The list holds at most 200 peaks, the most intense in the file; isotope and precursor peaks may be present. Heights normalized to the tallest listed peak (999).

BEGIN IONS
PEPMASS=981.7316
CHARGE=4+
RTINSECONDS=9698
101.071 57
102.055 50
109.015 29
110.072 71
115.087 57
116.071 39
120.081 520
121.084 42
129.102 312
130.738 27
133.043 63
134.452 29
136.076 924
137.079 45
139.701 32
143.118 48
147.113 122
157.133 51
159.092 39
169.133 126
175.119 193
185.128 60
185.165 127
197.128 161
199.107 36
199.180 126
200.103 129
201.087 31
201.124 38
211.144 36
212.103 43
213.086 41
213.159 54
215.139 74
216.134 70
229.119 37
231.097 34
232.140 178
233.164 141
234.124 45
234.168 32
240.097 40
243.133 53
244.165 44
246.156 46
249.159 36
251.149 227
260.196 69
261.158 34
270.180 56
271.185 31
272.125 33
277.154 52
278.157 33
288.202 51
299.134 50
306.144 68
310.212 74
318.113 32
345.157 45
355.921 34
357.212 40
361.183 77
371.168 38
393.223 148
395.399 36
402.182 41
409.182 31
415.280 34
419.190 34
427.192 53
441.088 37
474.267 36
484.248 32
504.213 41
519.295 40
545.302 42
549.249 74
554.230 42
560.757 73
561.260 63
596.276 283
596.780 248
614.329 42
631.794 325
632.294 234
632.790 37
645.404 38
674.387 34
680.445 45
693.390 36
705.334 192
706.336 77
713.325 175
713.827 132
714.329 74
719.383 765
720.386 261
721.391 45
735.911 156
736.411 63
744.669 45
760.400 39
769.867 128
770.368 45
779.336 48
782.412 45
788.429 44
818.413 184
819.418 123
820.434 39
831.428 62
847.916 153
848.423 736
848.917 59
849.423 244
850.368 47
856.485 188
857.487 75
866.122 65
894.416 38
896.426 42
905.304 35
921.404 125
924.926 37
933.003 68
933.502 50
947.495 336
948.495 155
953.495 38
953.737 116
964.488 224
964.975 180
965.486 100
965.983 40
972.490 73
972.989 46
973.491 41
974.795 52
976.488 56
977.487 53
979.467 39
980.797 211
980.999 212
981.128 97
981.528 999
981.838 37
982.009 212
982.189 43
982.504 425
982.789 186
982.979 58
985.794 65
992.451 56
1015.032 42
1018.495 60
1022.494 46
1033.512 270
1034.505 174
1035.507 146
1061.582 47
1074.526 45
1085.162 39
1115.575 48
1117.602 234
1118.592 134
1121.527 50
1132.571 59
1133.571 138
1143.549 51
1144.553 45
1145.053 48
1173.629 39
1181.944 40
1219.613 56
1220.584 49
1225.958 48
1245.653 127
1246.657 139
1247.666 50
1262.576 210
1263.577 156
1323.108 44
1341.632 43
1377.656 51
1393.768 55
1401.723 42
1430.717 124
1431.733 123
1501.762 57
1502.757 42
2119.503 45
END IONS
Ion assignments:
y1 +R	175.119
y2 +A	246.156
y3 +F	393.223
y6 +PTQ	719.383
y7 +E	848.423
y8 +V	947.495
y10 +GL	1117.602
y11 +Q	1245.653
y13 +GQ	1430.717
y14 +A	1501.762
y18 2+	964.488
y22 2+	1143.549
b2 +AL	185.128
b3 +C(cam)	345.157
b4 +G	402.182
b5 +F	549.249
b7 +TE	779.336
b8 +A	850.368
b9 +A	921.404
b10 +A	992.451
b13 +QAA	1262.576
y11-H2O 2+	614.329
a2	157.133
int. LV-CO	185.165
int. PT	199.107
int. AQ	200.103
int. EA	201.087
int. VE-CO	201.124
int. PN	212.103
int. DP	213.086
int. LV	213.159
int. VE	229.119
int. TE	231.097
int. YL-CO	249.159
int. LVG	270.180
int. EAA	272.125
int. YL	277.154
int. PNS	299.134
int. GFT	306.144
int. GQQG	371.168
int. PNSQ	427.192
imm(Q)	101.071
imm(E)	102.055
imm(F)	120.081
imm(C(cam))	133.043
imm(Y)	136.076
imm(F) iso1	121.084
imm(Y) iso1	137.079
y6 iso1	720.386
y6 iso2	721.391
y7 iso1	849.423
y8 iso1	948.495
y11 iso1	1246.657
y11 iso2	1247.666
b13 iso1	1263.577
y13 iso1	1431.733
y14 iso1	1502.757
Shortlist:
  ALC(cam)GFTEAAAQAAYLVGVSDPNSQAGQQGLVEPTQFAR with an M+1 precursor (85%)
Theoretical neutral mass: 3921.8956 Da
Species: Homo sapiens
Measured neutral mass: 3922.897 Da (M+1 peak)
Residues whose order the peaks leave open: A1-L2, T6-E7, Q11-A13, Y14-V16, G17-D20, P21-Q24, G26-Q27, G29-L30, P33-Q35

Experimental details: The sample analysed here came from Homo sapiens. Peptides were produced with trypsin as the protease. MS2 fragmentation method: HCD.